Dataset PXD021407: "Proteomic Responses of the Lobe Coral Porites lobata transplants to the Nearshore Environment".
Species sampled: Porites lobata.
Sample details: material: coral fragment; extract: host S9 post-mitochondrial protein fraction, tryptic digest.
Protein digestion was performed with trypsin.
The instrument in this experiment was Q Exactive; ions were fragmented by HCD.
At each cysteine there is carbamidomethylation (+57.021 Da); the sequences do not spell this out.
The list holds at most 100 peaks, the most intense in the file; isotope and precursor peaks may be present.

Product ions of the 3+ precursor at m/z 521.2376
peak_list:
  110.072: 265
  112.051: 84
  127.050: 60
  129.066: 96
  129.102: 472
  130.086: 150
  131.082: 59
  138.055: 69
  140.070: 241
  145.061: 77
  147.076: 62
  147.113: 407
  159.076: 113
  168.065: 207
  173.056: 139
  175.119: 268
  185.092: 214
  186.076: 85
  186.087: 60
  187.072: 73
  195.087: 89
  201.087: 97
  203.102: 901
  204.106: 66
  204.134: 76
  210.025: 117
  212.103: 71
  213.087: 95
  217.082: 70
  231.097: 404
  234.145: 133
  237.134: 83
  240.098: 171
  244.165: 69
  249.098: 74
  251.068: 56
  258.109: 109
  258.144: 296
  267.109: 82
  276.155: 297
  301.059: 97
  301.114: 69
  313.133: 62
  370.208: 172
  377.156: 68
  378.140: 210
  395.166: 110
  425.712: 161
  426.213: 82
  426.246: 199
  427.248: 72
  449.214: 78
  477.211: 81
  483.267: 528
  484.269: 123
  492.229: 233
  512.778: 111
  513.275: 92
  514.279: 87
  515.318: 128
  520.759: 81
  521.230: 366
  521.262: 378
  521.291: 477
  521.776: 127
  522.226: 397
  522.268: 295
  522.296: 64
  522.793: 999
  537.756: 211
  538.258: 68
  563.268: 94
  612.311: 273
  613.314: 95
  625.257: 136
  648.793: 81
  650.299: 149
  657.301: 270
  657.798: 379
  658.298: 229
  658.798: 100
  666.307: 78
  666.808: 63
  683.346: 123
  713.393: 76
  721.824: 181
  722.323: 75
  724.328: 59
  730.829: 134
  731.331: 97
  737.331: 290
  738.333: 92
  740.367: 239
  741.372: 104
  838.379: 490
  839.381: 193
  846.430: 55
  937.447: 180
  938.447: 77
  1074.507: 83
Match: TEQEHVTSSASEEK
Confidence: confident
Modified residues: none | Chemical formula: C62H100N18O29 | Calculated mass: 1560.6904 Da | Intensity explained: 48% | Protein: Tudor domain-containing protein (PLOB_00004992, A0ABN8QCE0) | Precursor neutral mass: 1560.691 Da | Order not fixed by the main ion series: Q3-E4
Fragment matches:
| m/z | ion |
|---|---|
| 110.072 | imm H |
| 129.102 | y1-18 |
| 130.086 | y1-17 |
| 131.082 | SA-28 internal |
| 147.113 | y1 |
| 159.076 | SA internal |
| 203.102 | y3^2+ |
| 213.087 | b2-18 |
| 217.082 | SE internal |
| 231.097 | b2 |
| 237.134 | HV internal |
| 240.098 | EQ-18 internal |
| 249.098 | EH-18 internal |
| 258.109 | EQ internal |
| 258.144 | y2-18 |
| 267.109 | EH internal |
| 276.155 | y2 |
| 313.133 | b5^2+ |
| 377.156 | QEH-18 internal |
| 395.166 | QEH internal |
| 492.229 | y4 |
| 537.756 | y10^2+ |
| 538.258 | y10^2+ isotope |
| 563.268 | y5 |
| 625.257 | b5 |
| 650.299 | y6 |
| 657.301 | y12-18^2+ |
| 657.798 | y12-17^2+ |
| 658.298 | y12-17^2+ isotope |
| 658.798 | y12-17^2+ 2nd isotope |
| 666.307 | y12^2+ |
| 666.808 | y12^2+ isotope |
| 721.824 | y13-18^2+ |
| 722.323 | y13-18^2+ isotope |
| 724.328 | b6 |
| 730.829 | y13^2+ |
| 731.331 | y13^2+ isotope |
| 737.331 | y7 |
| 738.333 | y7 isotope |
| 838.379 | y8 |
| 839.381 | y8 isotope |
| 937.447 | y9 |
| 938.447 | y9 isotope |
| 1074.507 | y10 |